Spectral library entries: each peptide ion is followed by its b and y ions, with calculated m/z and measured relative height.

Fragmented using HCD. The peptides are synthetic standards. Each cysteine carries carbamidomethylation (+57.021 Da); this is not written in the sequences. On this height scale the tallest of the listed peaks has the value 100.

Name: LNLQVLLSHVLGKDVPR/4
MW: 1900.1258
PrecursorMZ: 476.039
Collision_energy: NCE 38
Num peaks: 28
175.119 12 y1+
186.124 4 y3++
228.134 61 b2+
272.172 33 y2+
307.685 1 y5++
336.195 4 y6++
340.870 1 y9+++
341.218 22 b3+
371.240 63 y3+
392.737 3 y7++
442.272 5 y8++
469.277 2 b4+
486.267 22 y4+
510.801 25 y9++
554.317 36 y10++
568.345 3 b5+
610.859 23 y11++
614.362 9 y5+
667.401 22 y12++
671.383 66 y6+
716.935 9 y13++
780.965 1 y14++
784.468 100 y7+
883.536 54 y8+
1020.595 13 y9+
1107.627 18 y10+
1220.711 7 y11+
1333.795 3 y12+

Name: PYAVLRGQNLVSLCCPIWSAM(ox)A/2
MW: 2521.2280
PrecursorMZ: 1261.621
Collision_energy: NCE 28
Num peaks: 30
237.090 94 y2+
261.123 14 b2+
308.127 50 y3+
332.160 32 b3+
395.159 36 y4+
431.229 13 b4+
544.313 3 b5+
581.239 93 y5+
606.348 6 b11++
649.864 9 b12++
694.323 2 y6+
700.414 25 b6+
757.436 5 b7+
786.422 5 b14++
791.376 55 y7+
866.437 9 b15++
885.494 19 b8+
914.964 3 b16++
951.406 11 y8+
971.505 9 b17++
999.537 21 b9+
1111.437 4 y9+
1112.621 29 b10+
1211.690 100 b11+
1224.521 2 y10+
1298.722 22 b12+
1411.806 29 b13+
1571.836 14 b14+
1731.867 11 b15+
1942.004 9 b17+

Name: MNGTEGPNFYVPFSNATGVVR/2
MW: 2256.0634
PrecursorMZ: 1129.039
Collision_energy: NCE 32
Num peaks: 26
175.119 5 y1+
246.091 2 b2+
274.187 2 y2+
303.112 1 b3+
373.256 1 y3+
404.160 1 b4+
430.277 2 y4+
531.325 3 y5+
533.202 1 b5+
573.817 1 y11++
590.224 2 b6+
602.362 2 y6+
716.405 2 y7+
801.320 2 b8+
803.437 4 y8+
948.388 2 b9+
950.505 3 y9+
1047.558 100 y10+
1146.627 23 y11+
1210.520 1 b11+
1309.690 20 y12+
1456.758 7 y13+
1570.801 1 y14+
1667.854 7 y15+
1724.875 8 y16+
1853.918 1 y17+

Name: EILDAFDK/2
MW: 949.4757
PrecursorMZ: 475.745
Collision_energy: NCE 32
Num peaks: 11
147.113 20 y1+
243.134 13 b2+
262.140 55 y2+
354.682 5 y6++
356.218 1 b3+
409.208 34 y3+
411.224 1 y7++
480.245 66 y4+
595.272 100 y5+
708.356 68 y6+
821.440 2 y7+